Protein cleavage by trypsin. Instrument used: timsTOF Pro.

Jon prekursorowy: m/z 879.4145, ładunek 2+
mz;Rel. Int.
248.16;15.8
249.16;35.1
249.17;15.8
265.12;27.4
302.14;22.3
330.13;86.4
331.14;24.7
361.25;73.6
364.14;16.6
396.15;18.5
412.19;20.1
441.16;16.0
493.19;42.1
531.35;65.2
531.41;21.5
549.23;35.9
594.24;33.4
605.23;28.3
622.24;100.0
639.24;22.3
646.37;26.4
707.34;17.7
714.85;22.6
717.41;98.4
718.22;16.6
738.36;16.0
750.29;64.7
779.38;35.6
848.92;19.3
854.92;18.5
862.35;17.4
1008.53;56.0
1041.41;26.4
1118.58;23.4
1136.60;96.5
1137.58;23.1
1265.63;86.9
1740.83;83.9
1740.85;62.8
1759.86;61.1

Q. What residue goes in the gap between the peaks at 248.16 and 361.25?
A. Difference 113.09, in line with leucine or isoleucine (L/I) (residue mass 113.08).

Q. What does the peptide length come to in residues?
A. 15 residues in total.

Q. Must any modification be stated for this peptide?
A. No reportable modification.

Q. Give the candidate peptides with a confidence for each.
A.
1) AEEYEQQYADGLITK (confidence 99%)

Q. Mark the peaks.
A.
* 248.16 = y2
* 302.14 = a3
* 330.13 = b3
* 361.25 = y3
* 493.19 = b4
* 531.35 = y5
* 549.23 = internal-YEQQ
* 594.24 = a5
* 622.24 = b5
* 646.37 = y6
* 714.85 = y12^2
* 717.41 = y7
* 750.29 = b6
* 779.38 = y13^2
* 1008.53 = y9
* 1041.41 = b8
* 1118.58 = y10-18
* 1136.60 = y10
* 1265.63 = y11